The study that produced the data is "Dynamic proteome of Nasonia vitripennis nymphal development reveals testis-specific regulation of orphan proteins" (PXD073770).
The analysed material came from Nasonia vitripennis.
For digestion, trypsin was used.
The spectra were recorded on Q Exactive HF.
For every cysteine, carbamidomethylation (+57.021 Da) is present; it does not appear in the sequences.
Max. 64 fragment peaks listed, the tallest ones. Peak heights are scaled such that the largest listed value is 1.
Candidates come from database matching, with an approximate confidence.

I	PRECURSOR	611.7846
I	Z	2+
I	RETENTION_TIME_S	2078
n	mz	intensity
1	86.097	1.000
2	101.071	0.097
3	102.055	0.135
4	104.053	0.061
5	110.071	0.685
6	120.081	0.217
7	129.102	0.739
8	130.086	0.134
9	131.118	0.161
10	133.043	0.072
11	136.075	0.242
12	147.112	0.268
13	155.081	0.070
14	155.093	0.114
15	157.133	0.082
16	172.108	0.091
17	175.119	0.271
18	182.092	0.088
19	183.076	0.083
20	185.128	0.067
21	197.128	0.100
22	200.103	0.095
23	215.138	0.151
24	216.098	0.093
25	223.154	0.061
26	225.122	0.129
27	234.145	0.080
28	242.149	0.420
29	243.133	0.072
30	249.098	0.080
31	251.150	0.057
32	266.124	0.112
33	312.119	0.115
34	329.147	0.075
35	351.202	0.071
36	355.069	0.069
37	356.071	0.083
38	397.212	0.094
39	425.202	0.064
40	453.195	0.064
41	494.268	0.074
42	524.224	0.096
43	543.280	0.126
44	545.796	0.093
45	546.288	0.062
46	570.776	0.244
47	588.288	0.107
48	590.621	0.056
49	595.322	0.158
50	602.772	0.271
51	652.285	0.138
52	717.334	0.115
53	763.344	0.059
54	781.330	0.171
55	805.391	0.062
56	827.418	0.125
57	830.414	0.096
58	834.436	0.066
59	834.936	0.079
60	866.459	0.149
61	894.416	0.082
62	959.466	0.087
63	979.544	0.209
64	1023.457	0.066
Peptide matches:
1. QAELEQAM[Oxidation]MR (0.45)
2. QAELEQAMM[Oxidation]R (0.45)
Too few site-determining ions to place the modification firmly.
Measured neutral mass: 1221.555 Da
Identified fragments (first sequence): [(86.097, "L/I immonium"), (101.071, "a1"), (102.055, "E immonium"), (104.053, "M immonium"), (172.108, "a2"), (175.119, "y1"), (182.092, "b2-H2O"), (183.076, "b2-NH3"), (200.103, "b2"), (312.119, "b3-NH3"), (329.147, "b3"), (425.202, "b4-NH3"), (453.195, "y3"), (524.224, "y4"), (588.288, "y5-CH4SO"), (602.772, "prec-H2O++"), (652.285, "y5"), (717.334, "y6-CH4SO"), (781.330, "y6"), (830.414, "y7-CH4SO"), (894.416, "y7"), (959.466, "y8-CH4SO"), (1023.457, "y8")]